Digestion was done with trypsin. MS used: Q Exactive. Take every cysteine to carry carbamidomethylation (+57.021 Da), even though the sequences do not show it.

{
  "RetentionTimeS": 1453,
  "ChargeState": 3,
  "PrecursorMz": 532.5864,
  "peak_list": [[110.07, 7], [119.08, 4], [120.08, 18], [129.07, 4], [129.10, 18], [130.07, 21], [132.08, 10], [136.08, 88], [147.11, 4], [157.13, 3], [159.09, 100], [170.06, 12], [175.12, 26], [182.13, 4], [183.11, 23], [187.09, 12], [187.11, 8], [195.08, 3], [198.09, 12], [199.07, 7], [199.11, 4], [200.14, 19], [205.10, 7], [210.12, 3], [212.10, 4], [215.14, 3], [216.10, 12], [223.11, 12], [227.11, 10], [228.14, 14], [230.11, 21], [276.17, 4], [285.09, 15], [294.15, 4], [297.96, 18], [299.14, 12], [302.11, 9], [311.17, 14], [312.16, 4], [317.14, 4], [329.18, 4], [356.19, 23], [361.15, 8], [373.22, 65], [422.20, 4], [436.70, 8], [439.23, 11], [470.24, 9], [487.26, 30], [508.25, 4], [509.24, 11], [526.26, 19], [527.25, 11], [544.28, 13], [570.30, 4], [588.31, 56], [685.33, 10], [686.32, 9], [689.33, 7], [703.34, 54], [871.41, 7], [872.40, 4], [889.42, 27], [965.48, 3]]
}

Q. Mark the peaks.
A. Imm-Y = 136.08 | Imm-W = 159.09 | y1+ = 175.12 | y3++ = 187.11 | QS-H2O internal = 198.09 | PT internal = 199.11 | a2+ = 200.14 | b2-H2O+ = 210.12 | NP internal = 212.10 | QS internal = 216.10 | b2+ = 228.14 | TQ internal = 230.11 | y2+ = 276.17 | TQS-H2O internal = 299.14 | WD internal = 302.11 | b3-H2O+ = 311.17 | b3-NH3+ = 312.16 | TQS internal = 317.14 | b3+ = 329.18 | y3-NH3+ = 356.19 | y3+ = 373.22 | y7-NH3++ = 436.70 | b4-H2O+ = 439.23 | y4-NH3+ = 470.24 | y4+ = 487.26 | b5-H2O+ = 526.26 | b5-NH3+ = 527.25 | b5+ = 544.28 | y5-H2O+ = 570.30 | y5+ = 588.31 | y6-H2O+ = 685.33 | b6-H2O+ = 689.33 | y6+ = 703.34 | y7-H2O+ = 871.41 | y7+ = 889.42

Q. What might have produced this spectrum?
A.
- QVTQSYWDTNPTR (confidence 0.99)